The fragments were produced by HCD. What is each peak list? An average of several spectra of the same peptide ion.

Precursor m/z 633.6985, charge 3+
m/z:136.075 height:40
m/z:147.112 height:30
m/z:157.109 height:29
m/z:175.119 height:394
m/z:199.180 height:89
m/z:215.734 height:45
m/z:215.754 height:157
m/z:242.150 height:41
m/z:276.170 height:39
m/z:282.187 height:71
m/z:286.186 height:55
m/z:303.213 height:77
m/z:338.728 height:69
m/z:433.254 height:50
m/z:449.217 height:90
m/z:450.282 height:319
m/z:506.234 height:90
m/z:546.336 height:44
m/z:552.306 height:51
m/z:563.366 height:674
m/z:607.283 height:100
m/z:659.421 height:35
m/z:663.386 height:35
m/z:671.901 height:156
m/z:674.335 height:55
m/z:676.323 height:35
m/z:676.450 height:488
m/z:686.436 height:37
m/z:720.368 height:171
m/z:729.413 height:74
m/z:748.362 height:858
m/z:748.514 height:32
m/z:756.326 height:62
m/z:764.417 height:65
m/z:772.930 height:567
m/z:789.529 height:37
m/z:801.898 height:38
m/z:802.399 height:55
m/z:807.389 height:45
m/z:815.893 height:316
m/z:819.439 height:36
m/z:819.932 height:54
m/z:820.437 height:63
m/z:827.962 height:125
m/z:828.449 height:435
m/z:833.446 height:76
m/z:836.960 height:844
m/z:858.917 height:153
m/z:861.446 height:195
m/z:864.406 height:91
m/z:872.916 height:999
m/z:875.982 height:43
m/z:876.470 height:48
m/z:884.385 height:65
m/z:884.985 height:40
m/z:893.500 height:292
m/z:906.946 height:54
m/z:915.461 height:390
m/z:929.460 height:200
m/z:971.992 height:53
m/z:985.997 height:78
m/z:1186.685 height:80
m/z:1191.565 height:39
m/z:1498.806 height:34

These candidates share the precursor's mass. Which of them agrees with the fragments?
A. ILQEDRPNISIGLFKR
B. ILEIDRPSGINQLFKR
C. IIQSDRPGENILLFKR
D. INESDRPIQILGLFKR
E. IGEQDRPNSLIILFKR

Option C: IIQSDRPGENILLFKR.

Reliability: confident
Peak labels:
175.12  y1
303.21  y2
450.28  y3
563.37  y4
282.19  y4 2+
676.45  y5
338.73  y5 2+
789.53  y6
1186.69  y10
671.90  y11 2+
729.41  y12 2+
772.93  y13 2+
836.96  y14 2+
893.50  y15 2+
157.11  y1-H2O
286.19  y2-NH3
433.25  y3-NH3
546.34  y4-NH3
659.42  y5-NH3
663.39  y11-NH3 2+
764.42  y13-NH3 2+
828.45  y14-NH3 2+
884.99  y15-NH3 2+
199.18  a2
242.15  int(IQ)
276.17  int(FK)